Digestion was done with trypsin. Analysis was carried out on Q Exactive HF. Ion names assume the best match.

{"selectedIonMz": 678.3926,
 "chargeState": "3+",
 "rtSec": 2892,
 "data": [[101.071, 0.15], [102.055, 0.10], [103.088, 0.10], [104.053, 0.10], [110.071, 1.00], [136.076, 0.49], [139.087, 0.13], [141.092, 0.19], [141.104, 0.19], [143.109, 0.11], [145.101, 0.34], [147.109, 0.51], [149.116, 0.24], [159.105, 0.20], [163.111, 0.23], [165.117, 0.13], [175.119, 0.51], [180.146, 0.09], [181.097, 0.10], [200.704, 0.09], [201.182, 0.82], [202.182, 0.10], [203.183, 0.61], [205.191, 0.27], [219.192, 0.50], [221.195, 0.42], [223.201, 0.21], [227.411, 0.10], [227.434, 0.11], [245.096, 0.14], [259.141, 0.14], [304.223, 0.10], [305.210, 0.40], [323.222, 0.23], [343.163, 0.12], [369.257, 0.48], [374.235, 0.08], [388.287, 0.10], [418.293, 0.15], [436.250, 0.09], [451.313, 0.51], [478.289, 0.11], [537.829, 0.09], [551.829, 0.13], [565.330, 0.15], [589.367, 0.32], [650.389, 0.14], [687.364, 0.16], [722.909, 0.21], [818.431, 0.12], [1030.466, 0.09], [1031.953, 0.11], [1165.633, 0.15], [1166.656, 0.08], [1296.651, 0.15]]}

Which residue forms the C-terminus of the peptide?
R (arginine).

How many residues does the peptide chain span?
It has 12 residues.

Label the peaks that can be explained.
175.119 = y1 | 369.257 = b1^2 | 305.210 = cleaved tag | 589.367 = y5 | 722.909 = b7^2 | 687.364 = y6-NH3 | 1165.633 = y10 | 1296.651 = y11 | 259.141 = y2-NH3 | 551.829 = b4^2 | 818.431 = y7 | 343.163 = internal-LND | 478.289 = b3^2 | 104.053 = immonium M

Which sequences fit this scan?
[+304.2054]-K[+304.2054]MSFLNDLTVTR (prob. 99%)

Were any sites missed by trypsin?
Number missed: 1, directly after K1.